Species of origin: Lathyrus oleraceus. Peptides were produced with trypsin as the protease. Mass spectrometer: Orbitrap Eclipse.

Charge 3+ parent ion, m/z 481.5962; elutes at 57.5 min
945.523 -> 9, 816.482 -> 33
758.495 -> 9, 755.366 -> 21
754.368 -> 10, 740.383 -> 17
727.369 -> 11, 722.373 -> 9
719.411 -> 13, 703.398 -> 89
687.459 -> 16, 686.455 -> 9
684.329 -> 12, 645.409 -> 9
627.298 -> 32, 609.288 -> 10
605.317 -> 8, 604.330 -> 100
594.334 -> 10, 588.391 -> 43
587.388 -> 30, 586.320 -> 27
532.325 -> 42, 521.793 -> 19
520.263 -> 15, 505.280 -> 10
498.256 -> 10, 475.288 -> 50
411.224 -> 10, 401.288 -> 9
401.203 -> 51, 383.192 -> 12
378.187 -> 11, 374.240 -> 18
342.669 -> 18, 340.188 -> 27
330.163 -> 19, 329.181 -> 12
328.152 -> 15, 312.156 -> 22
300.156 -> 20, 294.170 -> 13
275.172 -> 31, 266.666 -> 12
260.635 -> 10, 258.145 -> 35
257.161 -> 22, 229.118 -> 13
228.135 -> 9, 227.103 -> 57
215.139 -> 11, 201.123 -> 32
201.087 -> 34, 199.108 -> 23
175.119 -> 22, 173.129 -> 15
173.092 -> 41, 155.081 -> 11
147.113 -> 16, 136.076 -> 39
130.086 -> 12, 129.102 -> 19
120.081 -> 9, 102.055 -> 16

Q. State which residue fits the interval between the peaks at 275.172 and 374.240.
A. Gap: 99.068 | Match: valine (V) | Residue mass: 99.068

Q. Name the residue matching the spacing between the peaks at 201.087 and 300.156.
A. gap=99.069; residue=valine (V); residue mass=99.068

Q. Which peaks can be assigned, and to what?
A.
102.06 → imm. E
129.10 → y1-H2O
130.09 → y1-NH3
147.11 → y1
173.09 → a2
173.13 → internal-VT-CO
199.11 → internal-TP
201.09 → b2
201.12 → internal-VT
227.10 → internal-PE
228.14 → internal-VQ
229.12 → internal-EV
257.16 → y2-H2O
258.15 → y2-NH3
275.17 → y2
300.16 → b3
328.15 → internal-TPE
329.18 → internal-TVQ
340.19 → internal-PEI
374.24 → y3
383.19 → b4-H2O
401.20 → b4
475.29 → y4
498.26 → b5
521.79 → y9(2+)
586.32 → y5-H2O
604.33 → y5
609.29 → b6-H2O
627.30 → b6
703.40 → y6
722.37 → b7-H2O
740.38 → b7
816.48 → y7
945.52 → y8

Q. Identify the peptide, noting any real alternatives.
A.
1) AEVTPEIVETVQK | secure, 99%
Likely co-fragmented peptide: RHPEYAVSVLLR/3 at m/z 480.61, with y1 175.12, b2 294.17, y3 401.29, b4 520.26, y5 587.39, y6 686.46, b6 754.37